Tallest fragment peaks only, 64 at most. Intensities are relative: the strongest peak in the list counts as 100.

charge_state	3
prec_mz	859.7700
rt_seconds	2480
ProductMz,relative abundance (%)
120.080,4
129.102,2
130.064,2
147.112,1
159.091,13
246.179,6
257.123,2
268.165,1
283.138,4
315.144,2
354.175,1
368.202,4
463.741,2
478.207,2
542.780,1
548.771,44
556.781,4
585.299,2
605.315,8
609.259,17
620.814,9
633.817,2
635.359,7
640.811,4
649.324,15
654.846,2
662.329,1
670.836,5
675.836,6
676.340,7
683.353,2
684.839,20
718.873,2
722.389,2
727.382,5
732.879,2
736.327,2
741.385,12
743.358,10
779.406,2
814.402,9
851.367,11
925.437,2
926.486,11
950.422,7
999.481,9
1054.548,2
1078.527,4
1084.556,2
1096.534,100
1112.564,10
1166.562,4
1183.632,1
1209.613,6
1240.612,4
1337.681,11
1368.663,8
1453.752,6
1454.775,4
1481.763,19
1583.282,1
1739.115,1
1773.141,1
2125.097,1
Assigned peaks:
- y1 +K, 147.112
- y2 +V, 246.179
- y5 +SHD, 585.299
- y7 +GT, 743.358
- y8 +A, 814.402
- y10 +GQ, 999.481
- y11 +P, 1096.534
- y11++, 548.771
- y12 +L, 1209.613
- y12++, 605.315
- y14 +GA, 1337.681
- b4, 368.202
- b7 +PAV, 635.359
- b8 +S, 722.389
- b9 +G, 779.406
- b10 +F, 926.486
- b10++, 463.741
- b11 +W, 1112.564
- b11++, 556.781
- b12 +Q, 1240.612
- b12++, 620.814
- b13++ +G, 649.324
- b14 +A, 1368.663
- b14++, 684.839
- b15 +L, 1481.763
- b15++, 741.385
- b24++, 1166.562
- y1-H2O, 129.102
- y9-NH3, 925.437
- y11-H2O, 1078.527
- b13-NH3++, 640.811
- b14-H2O++, 675.836
- b14-NH3++, 676.340
- b15-NH3++, 732.879
- internal QGA, 257.123
- internal PAV, 268.165
- internal PGQ, 283.138
- internal WQ, 315.144
- internal PGQA, 354.175
- internal SGFW, 478.207
- immonium F, 120.080
- immonium W, 159.091
Peptide: GPGRPAVSGFWQGALPGQAGTSHDVK
Match confidence: 0.99
Mods: none
Monoisotopic mass: 2576.2884 Da
Intensity explained: 83%
Bonds covered: 16 of 25
From protein: Transcriptional enhancer factor TEF-3 (TEAD4, Q15561)
Location: 153-178
Protein's organism: Homo sapiens
Stretches of unproven order: G1-R4, P5-V7, G17-Q18, G20-T21, S22-D24

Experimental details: This one is from Homo sapiens. Proteolysis was carried out with trypsin. Frag. method: HCD.